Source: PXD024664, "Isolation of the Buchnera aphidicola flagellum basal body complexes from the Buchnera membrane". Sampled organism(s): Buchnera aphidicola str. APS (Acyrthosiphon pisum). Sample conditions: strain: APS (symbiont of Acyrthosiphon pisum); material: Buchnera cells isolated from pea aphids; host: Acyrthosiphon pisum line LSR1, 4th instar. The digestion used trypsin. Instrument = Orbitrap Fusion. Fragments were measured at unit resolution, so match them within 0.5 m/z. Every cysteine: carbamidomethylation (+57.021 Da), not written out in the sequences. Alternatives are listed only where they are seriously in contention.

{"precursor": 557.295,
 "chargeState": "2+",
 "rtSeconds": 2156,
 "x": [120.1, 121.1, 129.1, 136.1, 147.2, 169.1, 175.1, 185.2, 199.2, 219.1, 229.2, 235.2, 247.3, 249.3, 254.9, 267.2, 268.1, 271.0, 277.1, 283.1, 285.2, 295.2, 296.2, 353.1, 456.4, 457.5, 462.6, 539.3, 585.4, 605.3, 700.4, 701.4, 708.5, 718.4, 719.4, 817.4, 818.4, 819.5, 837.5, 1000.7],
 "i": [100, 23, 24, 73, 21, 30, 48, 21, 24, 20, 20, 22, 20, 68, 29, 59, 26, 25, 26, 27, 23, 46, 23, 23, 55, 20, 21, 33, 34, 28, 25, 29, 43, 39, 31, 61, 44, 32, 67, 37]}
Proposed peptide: IYEVFDSIK (prob. 0.99)
Elemental formula: C53H80N10O16 | Monoisotopic mass: 1112.5754 Da | Cleavages seen: 4 of 8 | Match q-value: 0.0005 | Neutral mass: 1112.575 Da | Residues the ladder does not order: V4-I8
Assignments:
147.2: y(1)
708.5: y(6)
837.5: y(7)
1000.7: y(8)
277.1: b(2)
129.1: y(1)-H2O
249.3: a(2)
120.1: imm F
136.1: imm Y